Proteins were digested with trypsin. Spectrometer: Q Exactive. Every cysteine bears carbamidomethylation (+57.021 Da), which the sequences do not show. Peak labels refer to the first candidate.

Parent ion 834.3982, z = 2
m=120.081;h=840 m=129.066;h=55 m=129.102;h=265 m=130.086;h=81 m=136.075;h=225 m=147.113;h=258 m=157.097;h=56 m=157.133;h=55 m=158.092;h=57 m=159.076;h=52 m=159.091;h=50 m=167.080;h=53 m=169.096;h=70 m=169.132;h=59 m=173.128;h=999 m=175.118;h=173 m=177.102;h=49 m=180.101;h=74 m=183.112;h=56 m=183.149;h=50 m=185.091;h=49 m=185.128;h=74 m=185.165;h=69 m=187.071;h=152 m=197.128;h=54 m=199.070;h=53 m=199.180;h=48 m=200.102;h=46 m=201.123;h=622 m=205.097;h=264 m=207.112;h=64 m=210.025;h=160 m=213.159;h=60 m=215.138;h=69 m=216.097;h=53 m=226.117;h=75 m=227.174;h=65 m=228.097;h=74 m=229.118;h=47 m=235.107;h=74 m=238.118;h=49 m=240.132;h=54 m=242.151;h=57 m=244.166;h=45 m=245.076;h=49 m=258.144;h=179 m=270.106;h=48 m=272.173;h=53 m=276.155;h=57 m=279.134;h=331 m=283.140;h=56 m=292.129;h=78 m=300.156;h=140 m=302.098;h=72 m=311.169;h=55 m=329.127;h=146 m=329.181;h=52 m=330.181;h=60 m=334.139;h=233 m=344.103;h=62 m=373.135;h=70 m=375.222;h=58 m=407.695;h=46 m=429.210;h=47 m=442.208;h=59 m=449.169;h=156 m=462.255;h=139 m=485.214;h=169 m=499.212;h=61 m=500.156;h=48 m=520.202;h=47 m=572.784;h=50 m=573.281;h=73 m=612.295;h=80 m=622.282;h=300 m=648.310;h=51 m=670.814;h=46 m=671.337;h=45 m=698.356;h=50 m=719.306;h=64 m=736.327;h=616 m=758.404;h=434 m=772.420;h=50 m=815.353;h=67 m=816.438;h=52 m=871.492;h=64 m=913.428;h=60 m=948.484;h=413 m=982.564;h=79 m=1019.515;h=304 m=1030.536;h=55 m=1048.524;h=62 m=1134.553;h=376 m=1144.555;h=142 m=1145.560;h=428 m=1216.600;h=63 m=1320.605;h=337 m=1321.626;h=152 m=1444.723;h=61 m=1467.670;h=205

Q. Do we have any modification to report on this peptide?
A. Modifications to report: none.

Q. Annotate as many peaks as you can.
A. 147.113 (y1), 276.155 (y2), 375.222 (y3), 462.255 (y4), 622.282 (y5), 736.327 (y6), 948.484 (y8), 1019.515 (y9), 1134.553 (y10), 1320.605 (y12), 1467.670 (y13), 201.123 (b2), 129.102 (y1-H2O), 130.086 (y1-NH3), 258.144 (y2-H2O), 719.306 (y6-NH3), 183.112 (b2-H2O), 330.181 (b3-H2O), 173.128 (a2), 157.133 (AL-CO internal), 159.076 (GE-CO internal), 177.102 (FG-CO internal), 185.128 (AL internal), 185.165 (LV-CO internal), 187.071 (GE internal), 205.097 (FG internal), 213.159 (LV internal), 229.118 (VE internal), 245.076 (ED internal), 300.156 (DAL internal), 302.098 (GED internal), 334.139 (FGE internal), 373.135 (GEDA internal), 449.169 (FGED internal), 120.081 (Imm-F)

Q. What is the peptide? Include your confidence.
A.
1. SIFGEDALVNCSVEK 0.99

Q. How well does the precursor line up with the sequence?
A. Error in ppm: -3.2 (calculated m/z 834.4009).

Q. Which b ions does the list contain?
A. b2.